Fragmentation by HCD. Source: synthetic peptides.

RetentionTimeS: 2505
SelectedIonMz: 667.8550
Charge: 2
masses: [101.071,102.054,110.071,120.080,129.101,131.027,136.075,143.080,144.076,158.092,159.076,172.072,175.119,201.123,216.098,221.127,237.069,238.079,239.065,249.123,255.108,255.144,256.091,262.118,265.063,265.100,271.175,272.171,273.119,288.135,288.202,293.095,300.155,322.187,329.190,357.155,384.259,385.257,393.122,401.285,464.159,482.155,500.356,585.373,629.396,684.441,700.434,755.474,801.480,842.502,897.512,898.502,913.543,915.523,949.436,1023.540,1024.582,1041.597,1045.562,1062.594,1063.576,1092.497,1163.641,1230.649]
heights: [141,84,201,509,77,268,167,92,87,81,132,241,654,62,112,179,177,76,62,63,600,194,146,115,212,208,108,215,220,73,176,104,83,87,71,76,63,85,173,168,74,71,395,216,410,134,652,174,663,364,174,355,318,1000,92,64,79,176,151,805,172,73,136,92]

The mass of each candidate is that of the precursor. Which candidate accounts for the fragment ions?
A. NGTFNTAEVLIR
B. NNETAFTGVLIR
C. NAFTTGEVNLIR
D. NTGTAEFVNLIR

A, that is, NGTFNTAEVLIR.

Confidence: 99%
Peak labels: 175.12 y1; 288.20 y2; 401.29 y3; 500.36 y4; 629.40 y5; 700.43 y6; 801.48 y7; 915.52 y8; 1062.59 y9; 1163.64 y10; 172.07 b2; 273.12 b3; 158.09 y1-17; 271.18 y2-17; 384.26 y3-17; 897.51 y8-18; 898.50 y8-17; 1045.56 y9-17; 255.11 b3-18; 256.09 b3-17; 144.08 a2; 159.08 GT internal; 216.10 NT internal; 221.13 TF-28 internal; 249.12 TF internal; 262.12 FN internal; 300.16 AEV internal; 102.05 E immonium; 120.08 F immonium